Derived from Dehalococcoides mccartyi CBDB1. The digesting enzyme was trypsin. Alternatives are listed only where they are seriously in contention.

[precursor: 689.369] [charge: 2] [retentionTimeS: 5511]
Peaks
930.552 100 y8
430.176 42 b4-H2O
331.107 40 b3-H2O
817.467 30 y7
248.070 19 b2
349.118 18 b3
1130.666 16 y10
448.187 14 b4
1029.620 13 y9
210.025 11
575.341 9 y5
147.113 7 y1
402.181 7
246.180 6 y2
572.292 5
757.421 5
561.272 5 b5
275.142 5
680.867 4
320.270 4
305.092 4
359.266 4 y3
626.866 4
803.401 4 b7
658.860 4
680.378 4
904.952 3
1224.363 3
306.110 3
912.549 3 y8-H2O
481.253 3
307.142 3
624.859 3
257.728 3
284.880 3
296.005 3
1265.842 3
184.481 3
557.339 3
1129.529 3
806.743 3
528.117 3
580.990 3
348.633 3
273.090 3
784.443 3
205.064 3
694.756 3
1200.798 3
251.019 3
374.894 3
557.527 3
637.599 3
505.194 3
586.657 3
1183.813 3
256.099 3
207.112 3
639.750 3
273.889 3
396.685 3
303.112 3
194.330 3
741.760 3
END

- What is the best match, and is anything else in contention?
  (carb)-GM(ox)TVIELSELVK (0.90)

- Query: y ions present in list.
  y1, y2, y3, y5, y7, y8, y9 and y10.

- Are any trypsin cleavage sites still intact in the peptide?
  There are none.

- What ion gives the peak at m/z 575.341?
  m/z 575.341 is due to y5, that is, the last 5 residues (SELVK), charge 1+.

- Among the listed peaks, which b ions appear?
  b2, b3, b4, b5 and b7.